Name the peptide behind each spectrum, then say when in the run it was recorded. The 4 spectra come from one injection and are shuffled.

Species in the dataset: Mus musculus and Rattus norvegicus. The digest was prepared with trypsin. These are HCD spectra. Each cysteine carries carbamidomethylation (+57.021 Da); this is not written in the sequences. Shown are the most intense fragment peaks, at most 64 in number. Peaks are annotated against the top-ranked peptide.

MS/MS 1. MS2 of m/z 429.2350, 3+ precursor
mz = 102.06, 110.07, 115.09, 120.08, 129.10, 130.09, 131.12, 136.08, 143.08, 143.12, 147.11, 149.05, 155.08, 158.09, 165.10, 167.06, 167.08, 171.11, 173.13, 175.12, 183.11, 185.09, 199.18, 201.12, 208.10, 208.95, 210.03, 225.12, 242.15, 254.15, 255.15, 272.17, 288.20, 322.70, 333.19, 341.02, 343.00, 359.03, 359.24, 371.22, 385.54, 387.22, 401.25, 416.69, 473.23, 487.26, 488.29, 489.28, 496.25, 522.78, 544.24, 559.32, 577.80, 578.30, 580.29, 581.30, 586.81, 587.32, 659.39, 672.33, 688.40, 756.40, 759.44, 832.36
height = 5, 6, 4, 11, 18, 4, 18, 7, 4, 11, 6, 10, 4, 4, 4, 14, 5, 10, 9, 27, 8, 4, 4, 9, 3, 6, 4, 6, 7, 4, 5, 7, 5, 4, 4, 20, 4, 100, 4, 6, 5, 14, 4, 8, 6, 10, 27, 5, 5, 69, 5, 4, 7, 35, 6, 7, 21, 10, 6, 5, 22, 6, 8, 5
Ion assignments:
mz,ion
175.12,y1
288.20,y2
359.24,y3
488.29,y4
322.70,y5²⁺
387.22,y6²⁺
487.26,y8²⁺
522.78,y9²⁺
586.81,y10²⁺
242.15,b2
158.09,y1-NH3
756.40,y6-NH3
577.80,y10-H2O²⁺
578.30,y10-NH3²⁺
225.12,b2-NH3
544.24,EERE internal
102.06,immonium E
Peptide: LQAAEEREAIR
Probability: 0.99
tR = 25.1 min

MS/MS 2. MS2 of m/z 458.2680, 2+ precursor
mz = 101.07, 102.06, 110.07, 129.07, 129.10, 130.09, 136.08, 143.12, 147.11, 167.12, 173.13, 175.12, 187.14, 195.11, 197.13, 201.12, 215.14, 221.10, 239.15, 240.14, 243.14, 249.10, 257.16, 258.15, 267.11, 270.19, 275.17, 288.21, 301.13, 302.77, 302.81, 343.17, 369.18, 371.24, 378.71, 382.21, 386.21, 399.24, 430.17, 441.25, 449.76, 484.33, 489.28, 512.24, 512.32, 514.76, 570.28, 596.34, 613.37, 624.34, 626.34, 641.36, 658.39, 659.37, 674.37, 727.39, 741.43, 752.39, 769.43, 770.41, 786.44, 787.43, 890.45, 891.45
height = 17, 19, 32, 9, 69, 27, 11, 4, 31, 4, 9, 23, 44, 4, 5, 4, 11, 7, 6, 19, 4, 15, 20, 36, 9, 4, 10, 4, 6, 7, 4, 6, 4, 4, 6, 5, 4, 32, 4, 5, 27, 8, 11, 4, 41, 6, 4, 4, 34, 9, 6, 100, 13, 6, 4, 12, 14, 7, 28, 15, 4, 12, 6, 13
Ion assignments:
mz,ion
147.11,y1
275.17,y2
270.19,b2
399.24,b3
512.32,b4
641.36,b5
769.43,b6
129.10,y1-H2O
130.09,y1-NH3
257.16,y2-H2O
258.15,y2-NH3
386.21,y3-H2O
382.21,b3-NH3
624.34,b5-NH3
752.39,b6-NH3
371.24,a3
484.33,a4
613.37,a5
741.43,a6
449.76,precursor-NH3²⁺
243.14,IE internal
101.07,immonium Q
102.06,immonium E
Peptide: RIELEQK
Probability: 0.98
Looks chimeric with: TLEHYTHNTVR, 3+, precursor 457.57. Ions: y1 175.12, b2 215.14, y4 489.28, y5 626.34, y6 727.39, y7 890.45
tR = 22.2 min

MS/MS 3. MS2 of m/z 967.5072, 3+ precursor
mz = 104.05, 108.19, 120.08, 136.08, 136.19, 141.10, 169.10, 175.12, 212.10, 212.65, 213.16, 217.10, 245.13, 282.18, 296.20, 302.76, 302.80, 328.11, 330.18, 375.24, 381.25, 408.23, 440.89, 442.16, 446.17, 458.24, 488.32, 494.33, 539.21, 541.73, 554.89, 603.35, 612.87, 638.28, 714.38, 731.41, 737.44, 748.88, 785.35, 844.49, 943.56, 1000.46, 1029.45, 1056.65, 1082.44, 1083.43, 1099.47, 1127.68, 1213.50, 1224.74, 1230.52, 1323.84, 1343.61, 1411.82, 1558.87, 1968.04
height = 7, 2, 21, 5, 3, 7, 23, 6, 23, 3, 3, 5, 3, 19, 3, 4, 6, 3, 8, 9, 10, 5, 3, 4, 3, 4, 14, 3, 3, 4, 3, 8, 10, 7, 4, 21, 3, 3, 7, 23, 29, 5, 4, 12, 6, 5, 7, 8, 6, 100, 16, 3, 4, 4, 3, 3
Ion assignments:
mz,ion
175.12,y1
375.24,y3
488.32,y4
603.35,y5
731.41,y6
844.49,y7
943.56,y8
1056.65,y9
1127.68,y10
1224.74,y11
612.87,y11²⁺
328.11,b3
442.16,b4
539.21,b5
638.28,b6
785.35,b7
1099.47,b10
1230.52,b11
1343.61,b12
714.38,y6-NH3
1082.44,b10-NH3
1213.50,b11-NH3
141.10,PA-CO internal
169.10,PA internal
212.10,PN internal
213.16,IV internal
245.13,MI internal
282.18,PAI internal
381.25,VPAI internal
408.23,PNPV internal
446.17,NEAM internal
458.24,NPVF internal
494.33,PAIVL internal
104.05,immonium M
120.08,immonium F
Peptide: DDPNPVFNEAMIFSVPAIVLQDLSLR
Probability: 0.99
tR = 82.5 min

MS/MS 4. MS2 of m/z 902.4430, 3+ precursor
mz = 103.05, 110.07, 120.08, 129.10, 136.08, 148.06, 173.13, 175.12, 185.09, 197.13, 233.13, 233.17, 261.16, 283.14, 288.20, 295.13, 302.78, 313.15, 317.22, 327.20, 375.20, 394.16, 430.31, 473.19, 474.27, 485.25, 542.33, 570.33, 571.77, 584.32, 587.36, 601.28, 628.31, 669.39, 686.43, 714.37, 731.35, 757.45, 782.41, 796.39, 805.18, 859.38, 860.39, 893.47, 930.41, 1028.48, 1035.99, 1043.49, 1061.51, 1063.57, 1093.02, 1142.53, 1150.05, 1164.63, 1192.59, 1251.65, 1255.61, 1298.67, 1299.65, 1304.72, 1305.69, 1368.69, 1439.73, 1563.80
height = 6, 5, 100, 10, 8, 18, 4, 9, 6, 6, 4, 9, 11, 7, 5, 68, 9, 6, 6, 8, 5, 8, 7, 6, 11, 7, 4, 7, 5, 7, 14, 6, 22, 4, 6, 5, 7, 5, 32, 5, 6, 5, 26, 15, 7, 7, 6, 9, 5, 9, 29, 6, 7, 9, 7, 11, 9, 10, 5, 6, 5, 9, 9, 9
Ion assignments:
mz,ion
148.06,y1
295.13,y2
1563.80,y13
782.41,y13²⁺
1061.51,y18²⁺
485.25,b5
584.32,b6
731.35,b7
860.39,b8
1028.48,b10
1142.53,b11
571.77,b11²⁺
1255.61,b12
628.31,b12²⁺
1368.69,b13
1439.73,b14
1093.02,b20²⁺
233.17,LF-CO internal
261.16,LF internal
283.14,PAN internal
473.19,DEDL internal
120.08,immonium F
Peptide: RAAGEVM(ox)EPANLLAEEKDEDLLFE
Probability: 0.99
tR = 63.6 min